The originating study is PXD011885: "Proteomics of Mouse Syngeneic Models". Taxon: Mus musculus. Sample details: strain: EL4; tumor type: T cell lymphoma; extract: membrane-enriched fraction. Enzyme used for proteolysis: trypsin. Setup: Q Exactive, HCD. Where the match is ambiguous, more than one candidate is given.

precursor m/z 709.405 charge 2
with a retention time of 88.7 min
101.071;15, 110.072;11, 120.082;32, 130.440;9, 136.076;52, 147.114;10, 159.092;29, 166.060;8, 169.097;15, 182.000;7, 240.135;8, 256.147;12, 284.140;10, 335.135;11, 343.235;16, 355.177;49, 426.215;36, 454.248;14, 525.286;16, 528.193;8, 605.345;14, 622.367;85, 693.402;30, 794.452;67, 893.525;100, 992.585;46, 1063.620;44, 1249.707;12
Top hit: APWAVVTAPPGPVR
P(correct): 99%
Modified residues: none
Bonds covered: 7 of 13
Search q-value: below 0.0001
Source protein: Methyl-CpG-binding domain protein 1 (Mbd1, Q9Z2E2)
Protein's organism: Mus musculus
Precursor neutral mass: 1416.795 Da
Residues the ladder does not order: A1-P2, P9-R14
Labelled peaks: 159.092 immonium W, 169.097 b2, 256.147 internal PW-CO, 284.140 internal PW, 355.177 b3, 426.215 b4, 454.248 internal PWAV, 525.286 b5, 605.345 y6-NH3, 622.367 y6, 693.402 y7, 794.452 y8, 893.525 y9, 992.585 y10, 1063.620 y11, 1249.707 y12